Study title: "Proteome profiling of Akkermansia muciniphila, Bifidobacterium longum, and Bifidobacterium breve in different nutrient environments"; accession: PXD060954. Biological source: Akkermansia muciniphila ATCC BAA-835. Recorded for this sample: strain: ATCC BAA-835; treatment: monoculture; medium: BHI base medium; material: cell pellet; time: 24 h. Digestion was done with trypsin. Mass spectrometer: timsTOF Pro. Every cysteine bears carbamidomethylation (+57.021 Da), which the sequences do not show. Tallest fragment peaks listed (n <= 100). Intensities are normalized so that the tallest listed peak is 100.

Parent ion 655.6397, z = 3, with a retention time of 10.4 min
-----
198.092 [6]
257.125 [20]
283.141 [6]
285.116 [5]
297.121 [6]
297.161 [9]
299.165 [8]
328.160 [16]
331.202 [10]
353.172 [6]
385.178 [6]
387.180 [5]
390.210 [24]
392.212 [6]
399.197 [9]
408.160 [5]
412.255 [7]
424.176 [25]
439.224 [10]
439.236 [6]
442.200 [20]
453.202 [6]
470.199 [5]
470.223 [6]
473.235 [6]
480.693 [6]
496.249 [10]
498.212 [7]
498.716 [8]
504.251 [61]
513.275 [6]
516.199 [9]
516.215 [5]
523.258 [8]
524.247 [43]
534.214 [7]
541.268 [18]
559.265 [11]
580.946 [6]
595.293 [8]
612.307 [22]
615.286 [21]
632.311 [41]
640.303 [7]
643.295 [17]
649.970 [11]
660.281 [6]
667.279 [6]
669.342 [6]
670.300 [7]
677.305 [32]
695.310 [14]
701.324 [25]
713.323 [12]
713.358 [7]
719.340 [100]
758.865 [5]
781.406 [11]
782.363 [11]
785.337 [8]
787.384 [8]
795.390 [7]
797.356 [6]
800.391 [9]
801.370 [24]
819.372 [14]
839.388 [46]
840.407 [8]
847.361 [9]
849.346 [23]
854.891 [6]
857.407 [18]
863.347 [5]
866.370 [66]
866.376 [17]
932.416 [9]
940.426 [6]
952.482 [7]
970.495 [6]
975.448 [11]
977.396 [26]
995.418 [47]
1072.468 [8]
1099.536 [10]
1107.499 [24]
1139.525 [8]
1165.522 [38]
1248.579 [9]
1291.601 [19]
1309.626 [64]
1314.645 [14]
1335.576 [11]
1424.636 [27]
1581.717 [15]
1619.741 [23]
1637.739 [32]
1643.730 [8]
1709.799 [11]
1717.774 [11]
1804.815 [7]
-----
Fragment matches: b3 257.125; b4 328.160; b5 385.178; y3 390.210; b6 442.200; y8(2+) 498.212; y4 504.251; a7 513.275; b7-H2O 523.258; b7-NH3 524.247; b7 541.268; b8-NH3 595.293; b8 612.307; y5-NH3 615.286; y5 632.311; parent-NH3(3+) 649.970; y12(2+) 677.305; y6-H2O 701.324; b9 713.358; y6 719.340; y15-NH3(2+) 782.363; y16-CH4SO(2+) 787.384; b10 800.391; y16(2+) 819.372; b11-H2O 839.388; y7-NH3 849.346; y17(2+) 854.891; b11 857.407; y7 866.376; b12-H2O 952.482; b12 970.495; y8-H2O 977.396; y8 995.418; b13 1099.536; y10 1165.522; y12-H2O 1335.576; y13 1424.636; y16-H2O 1619.741; y16 1637.739; y18-H2O 1804.815
Best hit: AANAGGVATSGLEM[Oxidation]SQNSQR - 99%
Mods: oxidation on M14 | Molecular formula: C76H129N27O32S | Error: -2.3 ppm | Matched intensity: 57% | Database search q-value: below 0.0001 | Protein: Glutamate dehydrogenase (Amuc_2051, B2UP90) | Neutral mass: 1963.897 Da